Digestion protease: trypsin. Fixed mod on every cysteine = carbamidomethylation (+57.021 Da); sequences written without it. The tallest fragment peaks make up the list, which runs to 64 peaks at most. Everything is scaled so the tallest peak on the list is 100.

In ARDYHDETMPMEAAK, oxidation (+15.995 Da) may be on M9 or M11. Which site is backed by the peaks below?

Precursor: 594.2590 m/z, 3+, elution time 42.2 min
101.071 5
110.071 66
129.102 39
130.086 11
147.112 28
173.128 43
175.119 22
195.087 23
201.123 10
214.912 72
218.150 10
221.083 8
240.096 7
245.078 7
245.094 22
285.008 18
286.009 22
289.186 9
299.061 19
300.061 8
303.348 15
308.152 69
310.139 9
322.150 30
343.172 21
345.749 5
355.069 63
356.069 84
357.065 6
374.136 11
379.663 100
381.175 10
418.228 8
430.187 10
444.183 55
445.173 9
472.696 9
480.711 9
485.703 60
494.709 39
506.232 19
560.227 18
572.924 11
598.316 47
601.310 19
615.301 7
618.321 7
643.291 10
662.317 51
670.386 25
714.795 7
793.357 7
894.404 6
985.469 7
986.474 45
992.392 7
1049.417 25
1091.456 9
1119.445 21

The modification resides on M11; written in full, ARDYHDETMPM[+15.9949]EAAK. What is seen for b9(2+) at 560.227, y6 at 662.317 and b9 at 1119.445 fits M11 and does not fit M9.

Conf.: confident
Peak identities: 110.071 is H immonium, 129.102 is y1-H2O, 130.086 is y1-NH3, 147.112 is y1, 201.123 is y2-NH3, 218.150 is y2, 245.078 is int DE, 245.094 is int PM[+15.9949], 289.186 is y3, 322.150 is b5(2+), 343.172 is b3, 374.136 is int PM[+15.9949]E, 379.663 is b6(2+), 418.228 is y4, 444.183 is b7(2+), 445.173 is int PM[+15.9949]EA, 485.703 is b8-H2O(2+), 494.709 is b8(2+), 506.232 is b4, 560.227 is b9(2+), 572.924 is precursor-CH4SO(3+), 598.316 is y6-CH4SO, 615.301 is a5, 643.291 is b5, 662.317 is y6, 793.357 is y7, 894.404 is y8, 1091.456 is a9, 1119.445 is b9